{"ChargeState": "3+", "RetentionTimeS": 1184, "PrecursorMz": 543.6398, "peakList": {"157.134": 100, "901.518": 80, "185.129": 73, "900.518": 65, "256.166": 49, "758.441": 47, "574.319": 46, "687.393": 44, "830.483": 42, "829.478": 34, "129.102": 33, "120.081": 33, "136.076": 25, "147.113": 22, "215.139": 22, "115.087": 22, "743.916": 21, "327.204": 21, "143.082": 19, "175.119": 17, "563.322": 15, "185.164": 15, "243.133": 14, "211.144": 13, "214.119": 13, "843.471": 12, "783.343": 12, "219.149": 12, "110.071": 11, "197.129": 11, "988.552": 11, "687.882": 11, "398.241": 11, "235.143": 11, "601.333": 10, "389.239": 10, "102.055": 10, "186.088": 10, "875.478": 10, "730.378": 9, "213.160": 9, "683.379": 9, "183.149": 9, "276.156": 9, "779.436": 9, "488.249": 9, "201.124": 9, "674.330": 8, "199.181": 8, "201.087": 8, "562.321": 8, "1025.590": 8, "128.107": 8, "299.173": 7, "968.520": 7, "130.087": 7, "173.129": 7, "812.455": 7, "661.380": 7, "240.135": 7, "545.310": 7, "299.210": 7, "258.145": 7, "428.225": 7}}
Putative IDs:
1) AAITFHLDVVSAEKK	95%
Mass error: +2.6 ppm
Explained intensity: 23%
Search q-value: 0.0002
Protein: ATP synthase epsilon chain (atpC, Q9KNH6)
Measured neutral mass: 1627.898 Da
Order not fixed by the main ion series: T4-F5, H6-L7, D8-V9, S11-K14
Ions assigned: y1 = 147.113, y5 = 562.321, y8 = 875.478, y10^2+ = 563.322, y13^2+ = 743.916, y14^2+ = 779.436, b2 = 143.082, b3 = 256.166, b9 = 968.520, y1-H2O = 129.102, y1-NH3 = 130.087, a2 = 115.087, int(VSA-H2O) = 240.135, int(VSA) = 258.145, Imm-E = 102.055, Imm-H = 110.071, Imm-F = 120.081

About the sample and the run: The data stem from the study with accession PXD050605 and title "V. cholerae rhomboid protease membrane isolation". Derived from Vibrio cholerae O1 biovar El Tor str. N16961. Conditions of this sample: strain: N16961; material: membrane fraction; fraction: gel band 10. The digesting enzyme was trypsin. Instrument for these spectra: Orbitrap Fusion Lumos.